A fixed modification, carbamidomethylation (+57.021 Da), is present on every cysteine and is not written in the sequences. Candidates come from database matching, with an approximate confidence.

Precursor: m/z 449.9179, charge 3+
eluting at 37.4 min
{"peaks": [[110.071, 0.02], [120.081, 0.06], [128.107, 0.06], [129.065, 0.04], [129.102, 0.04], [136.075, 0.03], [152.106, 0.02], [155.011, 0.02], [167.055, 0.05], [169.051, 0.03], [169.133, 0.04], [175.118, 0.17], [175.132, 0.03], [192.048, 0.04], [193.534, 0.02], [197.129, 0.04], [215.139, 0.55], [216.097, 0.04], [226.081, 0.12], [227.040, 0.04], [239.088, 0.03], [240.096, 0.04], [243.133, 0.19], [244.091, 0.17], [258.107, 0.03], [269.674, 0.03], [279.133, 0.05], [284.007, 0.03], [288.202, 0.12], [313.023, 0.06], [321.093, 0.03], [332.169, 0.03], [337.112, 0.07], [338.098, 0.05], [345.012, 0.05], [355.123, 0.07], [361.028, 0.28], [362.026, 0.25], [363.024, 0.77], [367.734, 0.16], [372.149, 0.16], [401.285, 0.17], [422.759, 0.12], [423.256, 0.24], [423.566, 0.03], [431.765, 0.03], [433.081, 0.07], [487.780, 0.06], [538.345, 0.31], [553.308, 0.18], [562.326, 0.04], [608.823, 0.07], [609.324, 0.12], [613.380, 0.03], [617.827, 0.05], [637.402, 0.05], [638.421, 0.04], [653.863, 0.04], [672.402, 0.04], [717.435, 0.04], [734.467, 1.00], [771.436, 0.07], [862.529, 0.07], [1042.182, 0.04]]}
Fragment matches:
- Imm-H, 110.071
- PV-CO internal, 169.133
- y1, 175.118
- PV internal, 197.129
- a2, 215.139
- EN-CO internal, 216.097
- EN-H2O internal, 226.081
- EQ-H2O internal, 240.096
- b2, 243.133
- EN internal, 244.091
- EQ internal, 258.107
- y4 2+, 269.674
- y2, 288.202
- y6 2+, 367.734
- NEQ internal, 372.149
- y3, 401.285
- y7-NH3 2+, 423.256
- y7 2+, 431.765
- y4, 538.345
- y9 2+, 553.308
- y10-H2O 2+, 608.823
- y10 2+, 617.827
- y6-NH3, 717.435
- y6, 734.467
- y7, 862.529
Candidates:
1. LENEQPVHLLR - 0.99
PTMs: none; Molecular formula: C59H98N18O18; Mass error: +0.9 ppm; Share of listed intensity explained: 58%; Bonds covered: 8 of 10; Protein's organism: Homo sapiens; Precursor neutral mass: 1346.732 Da; Order not shown by the fragments: N3-E4, P6-V7

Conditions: The sample was prepared from Homo sapiens. How were the ions fragmented? By HCD.